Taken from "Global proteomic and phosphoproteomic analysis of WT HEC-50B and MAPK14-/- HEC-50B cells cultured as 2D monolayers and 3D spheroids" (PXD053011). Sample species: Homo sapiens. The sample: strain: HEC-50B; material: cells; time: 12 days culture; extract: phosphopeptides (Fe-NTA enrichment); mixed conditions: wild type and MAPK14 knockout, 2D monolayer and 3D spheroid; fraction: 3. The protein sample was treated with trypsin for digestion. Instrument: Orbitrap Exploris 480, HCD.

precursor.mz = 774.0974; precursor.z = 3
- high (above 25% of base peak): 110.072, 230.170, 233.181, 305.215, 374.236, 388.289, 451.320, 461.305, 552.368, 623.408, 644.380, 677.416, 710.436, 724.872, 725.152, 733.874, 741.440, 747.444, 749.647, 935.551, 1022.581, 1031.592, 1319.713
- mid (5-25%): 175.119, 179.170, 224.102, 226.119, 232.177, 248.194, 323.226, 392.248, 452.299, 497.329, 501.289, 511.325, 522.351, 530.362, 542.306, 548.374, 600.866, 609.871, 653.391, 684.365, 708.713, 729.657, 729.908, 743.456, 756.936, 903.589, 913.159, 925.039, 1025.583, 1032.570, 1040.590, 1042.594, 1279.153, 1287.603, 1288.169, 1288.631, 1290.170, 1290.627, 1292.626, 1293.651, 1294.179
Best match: [TMTpro]-S[Phospho]PK[TMTpro]PAESPQSATK[TMTpro]
Probability correct: 99%
Modified residues: a TMTpro tag on the N-terminus, phosphorylation on S1, a TMTpro tag on K3 and a TMTpro tag on K13
Elemental formula: C80[13C]21H170N19[15N]6O33P
Error: +2.0 ppm
Explained intensity: 38%
Protein: Zinc finger protein 318 (ZNF318, Q5VUA4)
Position in protein: 1037-1049
Protein's organism: Homo sapiens
Precursor neutral mass: 2319.270 Da
Fragment annotation:
451.320	y1 +K[TMTpro]
552.368	y2 +T
623.408	y3 +A
710.436	y4 +S
935.551	y6 +PQ
1022.581	y7 +S
1319.713	y10 +PAE
925.039	y12++ +PK[TMTpro]
501.289	b3++ +[TMTpro]-S[Phospho]PK[TMTpro]
903.589	b3-H3PO4
452.299	b3-H3PO4++
600.866	b6-H3PO4++
644.380	b7-H3PO4++
684.365	b7-H2O++
756.936	b9-H3PO4++
741.440	parent-H3PO4+++
305.215	cleaved tag